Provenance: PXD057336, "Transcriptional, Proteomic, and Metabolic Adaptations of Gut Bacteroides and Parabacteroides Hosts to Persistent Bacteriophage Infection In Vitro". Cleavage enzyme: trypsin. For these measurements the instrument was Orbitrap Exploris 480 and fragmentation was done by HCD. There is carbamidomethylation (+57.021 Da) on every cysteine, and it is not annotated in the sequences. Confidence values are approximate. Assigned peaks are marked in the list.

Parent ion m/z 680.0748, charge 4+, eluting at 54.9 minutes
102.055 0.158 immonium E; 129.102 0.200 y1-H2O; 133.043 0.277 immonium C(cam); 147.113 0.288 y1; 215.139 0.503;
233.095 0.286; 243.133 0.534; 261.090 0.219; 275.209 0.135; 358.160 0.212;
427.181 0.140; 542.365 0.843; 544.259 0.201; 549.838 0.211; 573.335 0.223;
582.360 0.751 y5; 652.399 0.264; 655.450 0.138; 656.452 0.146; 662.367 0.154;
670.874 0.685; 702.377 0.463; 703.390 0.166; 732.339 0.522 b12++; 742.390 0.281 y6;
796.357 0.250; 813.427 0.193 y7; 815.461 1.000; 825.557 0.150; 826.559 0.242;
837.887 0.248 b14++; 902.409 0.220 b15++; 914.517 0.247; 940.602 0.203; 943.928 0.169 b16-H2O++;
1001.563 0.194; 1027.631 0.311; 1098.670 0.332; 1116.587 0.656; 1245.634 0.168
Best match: LIRYEGEAAHYCPNETACPPQIK (highly likely)
PTMs: only the fixed ones | Elemental formula: C118H181N33O37S2 | Theoretical neutral mass: 2716.2738 Da | Explained intensity: 26% | Cleavages seen: 7 of 22 | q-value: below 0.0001 | Precursor neutral mass: 2716.270 Da | Order not fixed by the main ion series: L1-C12, P13-N14, P19-I22